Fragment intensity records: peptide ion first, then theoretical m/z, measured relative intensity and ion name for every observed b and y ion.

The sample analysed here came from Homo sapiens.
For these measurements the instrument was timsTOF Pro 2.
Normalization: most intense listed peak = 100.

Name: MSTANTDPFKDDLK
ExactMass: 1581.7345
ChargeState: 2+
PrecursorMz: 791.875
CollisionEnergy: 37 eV
masses: [862.47, 1364.67, 391.16, 260.20, 490.25, 721.28, 606.26, 1078.54, 977.49, 1192.58, 618.35, 1323.55, 1208.53, 375.22, 1436.64, 1263.62]
heights: [100.00, 82.67, 72.46, 65.28, 62.26, 56.10, 55.08, 54.10, 50.00, 42.85, 29.59, 28.56, 25.51, 23.47, 22.45, 12.24]
ion: ["y7", "y12", "b4", "y2", "y4", "b7", "b6", "y9", "y8", "y10", "y5", "b12", "b11", "y3", "b13", "y11"]

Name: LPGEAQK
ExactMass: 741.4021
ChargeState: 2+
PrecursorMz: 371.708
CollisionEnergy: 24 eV
masses: [532.27, 629.33, 346.21, 397.21, 468.25, 275.17, 475.25]
heights: [100.00, 94.53, 43.16, 37.70, 27.32, 26.22, 21.86]
ion: ["y5", "y6", "y3", "b4", "b5", "y2", "y4"]

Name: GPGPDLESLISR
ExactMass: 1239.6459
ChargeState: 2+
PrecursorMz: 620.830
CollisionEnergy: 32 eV
masses: [1086.58, 575.35, 262.15, 704.39, 488.32, 753.34, 666.31, 424.18, 817.48, 932.50, 979.51, 537.27, 866.43, 1029.56]
heights: [100.00, 95.75, 63.57, 54.25, 43.21, 41.53, 39.82, 35.60, 33.89, 33.06, 32.20, 24.57, 17.80, 17.80]
ion: ["y10", "y5", "y2", "y6", "y4", "b8", "b7", "b5", "y7", "y8", "b10", "b6", "b9", "y9"]

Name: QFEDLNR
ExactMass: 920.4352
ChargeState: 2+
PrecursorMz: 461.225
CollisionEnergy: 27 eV
masses: [517.27, 646.32, 793.38, 289.16, 402.25, 405.18, 747.33, 276.13, 633.29]
heights: [100.00, 64.70, 41.28, 35.33, 27.76, 15.37, 12.38, 9.86, 5.96]
ion: ["y4", "y5", "y6", "y2", "y3", "b3", "b6", "b2", "b5"]

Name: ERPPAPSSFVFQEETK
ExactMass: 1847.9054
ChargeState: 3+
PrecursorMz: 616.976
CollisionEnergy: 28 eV
masses: [781.37, 551.29, 969.48, 880.44, 440.72, 534.78, 634.30, 324.68, 557.77, 649.82, 411.71, 608.31, 391.19, 506.25, 383.20, 485.24, 1215.62, 822.41, 514.26, 1027.51, 735.38, 1114.54, 1068.55, 368.19, 1298.63, 736.86, 782.39, 672.34, 1201.57, 801.38, 377.20]
heights: [100.00, 50.59, 32.20, 30.98, 29.30, 24.45, 24.45, 21.79, 20.34, 19.85, 19.13, 19.13, 18.40, 17.68, 16.47, 16.47, 16.47, 16.22, 15.98, 15.26, 14.77, 13.81, 13.56, 13.32, 13.32, 12.11, 11.62, 11.38, 9.20, 6.29, 3.39]
ion: ["y6", "b5", "b9", "y7", "y7^2", "b10^2", "y5", "b6^2", "y9^2", "y11^2", "b8^2", "b11^2", "y6^2", "y4", "b3", "b9^2", "b11", "b8", "y8^2", "y8", "b7", "y9", "b10", "b7^2", "y11", "b13^2", "y14^2", "b12^2", "y10", "b14^2", "y3"]

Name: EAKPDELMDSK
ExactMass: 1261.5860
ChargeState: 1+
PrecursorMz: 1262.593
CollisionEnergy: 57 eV
masses: [783.39, 934.42, 914.43, 670.30, 722.34, 1062.51, 593.30, 837.37, 541.26, 1029.46, 480.21, 1133.55, 1116.49]
heights: [100.00, 88.28, 80.86, 67.04, 65.97, 61.72, 57.47, 43.63, 41.48, 36.18, 26.59, 23.40, 21.28]
ion: ["b7", "y8", "b8", "b6", "y6", "y9", "y5", "y7", "b5", "b9", "y4", "y10", "b10"]

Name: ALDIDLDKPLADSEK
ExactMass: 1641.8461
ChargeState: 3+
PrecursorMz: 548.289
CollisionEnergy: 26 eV
masses: [729.87, 615.81, 300.16, 672.36, 549.25, 528.27, 444.25, 759.39, 547.81, 501.76, 558.30, 786.41, 887.48, 884.47, 1002.51, 981.53, 491.27, 756.38, 478.21, 380.20, 641.35, 662.34, 1230.62, 363.19, 1115.59]
heights: [100.00, 29.76, 21.55, 20.80, 16.69, 14.20, 13.95, 13.95, 12.08, 11.83, 11.46, 10.21, 10.21, 8.97, 8.84, 8.59, 7.84, 7.72, 7.35, 7.10, 5.11, 3.49, 3.36, 2.86, 1.37]
ion: ["y13^2", "y11^2", "b3", "y12^2", "y5", "b5", "y8^2", "y7", "b10^2", "y9^2", "y10^2", "y14^2", "y8", "b8", "y9", "b9", "b9^2", "b7", "y4", "y7^2", "b6", "y6", "y11", "y3", "y10"]

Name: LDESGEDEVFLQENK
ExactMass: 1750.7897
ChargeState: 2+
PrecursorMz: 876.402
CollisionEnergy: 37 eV
masses: [877.48, 778.41, 390.20, 875.33, 974.39, 358.16, 1234.55, 746.28, 631.26, 631.34]
heights: [100.00, 61.43, 55.91, 50.39, 47.24, 45.68, 45.68, 40.16, 32.28, 18.90]
ion: ["y7", "y6", "y3", "b8", "b9", "b3", "b11", "b7", "b6", "y5"]